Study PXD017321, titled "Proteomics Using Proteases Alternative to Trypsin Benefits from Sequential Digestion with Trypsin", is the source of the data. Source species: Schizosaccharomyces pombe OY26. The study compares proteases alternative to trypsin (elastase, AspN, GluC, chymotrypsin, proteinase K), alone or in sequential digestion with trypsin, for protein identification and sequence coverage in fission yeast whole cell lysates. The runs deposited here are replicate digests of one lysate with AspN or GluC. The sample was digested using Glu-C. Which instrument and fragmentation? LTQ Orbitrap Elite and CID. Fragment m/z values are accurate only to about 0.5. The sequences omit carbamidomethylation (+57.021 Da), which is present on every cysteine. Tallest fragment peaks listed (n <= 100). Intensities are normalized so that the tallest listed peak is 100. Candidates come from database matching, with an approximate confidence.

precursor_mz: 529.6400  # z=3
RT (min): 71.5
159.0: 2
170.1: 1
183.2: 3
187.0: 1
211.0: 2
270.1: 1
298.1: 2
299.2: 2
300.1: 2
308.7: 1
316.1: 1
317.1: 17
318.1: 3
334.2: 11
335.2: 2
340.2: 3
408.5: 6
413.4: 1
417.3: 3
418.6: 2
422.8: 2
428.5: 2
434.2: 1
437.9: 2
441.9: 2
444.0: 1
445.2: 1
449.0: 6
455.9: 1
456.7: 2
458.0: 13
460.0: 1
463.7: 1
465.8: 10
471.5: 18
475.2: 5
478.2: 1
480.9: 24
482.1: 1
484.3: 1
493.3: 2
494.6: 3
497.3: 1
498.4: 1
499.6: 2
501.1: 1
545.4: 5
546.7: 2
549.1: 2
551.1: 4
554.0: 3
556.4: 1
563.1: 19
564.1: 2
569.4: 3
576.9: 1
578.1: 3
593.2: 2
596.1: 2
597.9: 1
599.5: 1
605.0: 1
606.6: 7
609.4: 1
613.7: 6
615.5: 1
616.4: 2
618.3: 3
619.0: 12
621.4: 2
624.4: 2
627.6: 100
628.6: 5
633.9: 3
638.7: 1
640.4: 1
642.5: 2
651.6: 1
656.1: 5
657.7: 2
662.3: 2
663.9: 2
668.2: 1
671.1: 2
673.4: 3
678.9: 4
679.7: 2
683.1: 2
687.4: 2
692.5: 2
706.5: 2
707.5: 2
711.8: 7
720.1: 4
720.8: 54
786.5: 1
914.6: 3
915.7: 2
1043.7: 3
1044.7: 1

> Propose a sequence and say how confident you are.
RIFKAAKVPIEWE (confidence 0.99)

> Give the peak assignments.
b11^2+ 627.6 | b12^2+ 720.8 | b12^3+ 480.9 | b10^2+ 563.1 | y2-NH3 317.1 | b8^2+ 458.0 | y2 334.2 | b7^2+ 408.5 | b4 545.4 | b8 914.6 | b3 417.3 | y5 673.4 | immonium W 159.0 | b8 13C 915.7